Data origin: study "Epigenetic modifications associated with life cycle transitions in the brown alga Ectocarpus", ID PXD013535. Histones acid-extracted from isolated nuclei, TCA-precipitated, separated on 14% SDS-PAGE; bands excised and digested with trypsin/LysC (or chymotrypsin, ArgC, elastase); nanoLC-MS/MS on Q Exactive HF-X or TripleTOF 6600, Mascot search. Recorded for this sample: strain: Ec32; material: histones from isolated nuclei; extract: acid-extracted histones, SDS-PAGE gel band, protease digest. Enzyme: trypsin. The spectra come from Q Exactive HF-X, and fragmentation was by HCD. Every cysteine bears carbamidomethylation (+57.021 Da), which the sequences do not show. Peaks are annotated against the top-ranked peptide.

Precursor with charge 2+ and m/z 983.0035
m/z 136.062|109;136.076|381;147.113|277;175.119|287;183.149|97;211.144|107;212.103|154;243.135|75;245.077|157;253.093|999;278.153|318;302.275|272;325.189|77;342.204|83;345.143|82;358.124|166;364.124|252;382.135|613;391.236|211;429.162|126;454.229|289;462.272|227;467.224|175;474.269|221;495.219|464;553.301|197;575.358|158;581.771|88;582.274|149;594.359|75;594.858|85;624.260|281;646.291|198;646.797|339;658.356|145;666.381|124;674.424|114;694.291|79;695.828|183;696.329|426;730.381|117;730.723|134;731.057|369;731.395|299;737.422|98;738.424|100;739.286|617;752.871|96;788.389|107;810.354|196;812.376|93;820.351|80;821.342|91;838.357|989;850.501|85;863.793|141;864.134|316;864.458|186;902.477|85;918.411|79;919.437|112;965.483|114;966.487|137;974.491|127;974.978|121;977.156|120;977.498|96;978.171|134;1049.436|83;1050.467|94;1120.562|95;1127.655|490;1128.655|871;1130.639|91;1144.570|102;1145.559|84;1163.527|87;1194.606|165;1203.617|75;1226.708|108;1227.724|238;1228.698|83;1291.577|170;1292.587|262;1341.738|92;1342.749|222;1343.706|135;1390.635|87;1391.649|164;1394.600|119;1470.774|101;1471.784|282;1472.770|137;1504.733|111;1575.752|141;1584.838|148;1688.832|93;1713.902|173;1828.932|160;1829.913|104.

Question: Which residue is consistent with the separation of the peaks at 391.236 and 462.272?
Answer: A gap of 71.036 fits alanine (A), residue mass 71.037.

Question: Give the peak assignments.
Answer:
| m/z | ion |
|---|---|
| 147.11 | y1 |
| 253.09 | b2 |
| 278.15 | y2 |
| 325.19 | int. PNL |
| 342.20 | int. LEV |
| 364.12 | b3-18 |
| 382.14 | b3 |
| 391.24 | y3 |
| 454.23 | int. PNLE |
| 462.27 | y4 |
| 467.22 | a4 |
| 495.22 | b4 |
| 575.36 | y5 |
| 581.77 | b10^2+ |
| 624.26 | b5 |
| 646.29 | b11^2+ |
| 666.38 | int. PNLEVL |
| 674.42 | y6 |
| 695.83 | b12^2+ |
| 739.29 | b6 |
| 820.35 | b7-18 |
| 838.36 | b7 |
| 974.49 | parent-17^2+ |
| 1127.66 | y10 |
| 1226.71 | y11 |
| 1291.58 | b11 |
| 1292.59 | b11 M+1 |
| 1341.74 | y12 |
| 1390.64 | b12 |
| 1470.77 | y13 |

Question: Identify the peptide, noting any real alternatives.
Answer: HDEIEDVPNLEVLALMK 99%

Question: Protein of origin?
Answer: Plectin/eS10 N-terminal domain-containing protein (Esi_0071_0067, D7G639), residues 32 to 48.

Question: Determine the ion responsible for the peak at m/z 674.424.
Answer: m/z 674.424 corresponds to y6, i.e. the last 6 residues (VLALMK), charge 1+.